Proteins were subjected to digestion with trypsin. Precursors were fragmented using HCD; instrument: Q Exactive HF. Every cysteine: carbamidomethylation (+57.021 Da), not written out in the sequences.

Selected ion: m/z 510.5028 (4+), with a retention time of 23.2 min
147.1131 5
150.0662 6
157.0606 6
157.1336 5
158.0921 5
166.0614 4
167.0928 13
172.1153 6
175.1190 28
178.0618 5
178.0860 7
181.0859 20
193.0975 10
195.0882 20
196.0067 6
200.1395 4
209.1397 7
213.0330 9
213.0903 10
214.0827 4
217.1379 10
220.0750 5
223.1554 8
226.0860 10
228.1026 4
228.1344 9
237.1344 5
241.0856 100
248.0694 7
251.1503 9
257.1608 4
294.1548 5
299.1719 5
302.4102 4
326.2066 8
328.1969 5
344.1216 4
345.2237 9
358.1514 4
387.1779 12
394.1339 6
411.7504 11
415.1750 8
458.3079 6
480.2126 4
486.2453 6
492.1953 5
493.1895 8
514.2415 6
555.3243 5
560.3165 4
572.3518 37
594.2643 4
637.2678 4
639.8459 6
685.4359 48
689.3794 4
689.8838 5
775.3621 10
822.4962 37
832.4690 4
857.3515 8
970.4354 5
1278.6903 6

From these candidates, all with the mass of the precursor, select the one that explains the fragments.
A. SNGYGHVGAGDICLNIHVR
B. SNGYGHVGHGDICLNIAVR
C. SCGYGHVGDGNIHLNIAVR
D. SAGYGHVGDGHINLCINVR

C, that is, SCGYGHVGDGNIHLNIAVR. Matched b and y ions: 1 for A, 5 for B, 11 for C and 1 for D.

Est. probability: 0.99
Annotated peaks: 158.09 y1-NH3+, 175.12 y1+, 220.08 a2+, 248.07 b2+, 257.16 y2-NH3+, 294.15 internal GHV, 299.17 internal NIA, 328.20 y3-NH3+, 344.12 internal GDGN, 345.22 y3+, 358.15 internal YGH, 411.75 y7++, 415.18 internal GYGH, 458.31 y4+, 555.32 y5-NH3+, 572.35 y5+, 639.85 y12++, 685.44 y6+, 689.38 y13++, 689.88 y13++ isotope, 822.50 y7+, 1278.69 y12+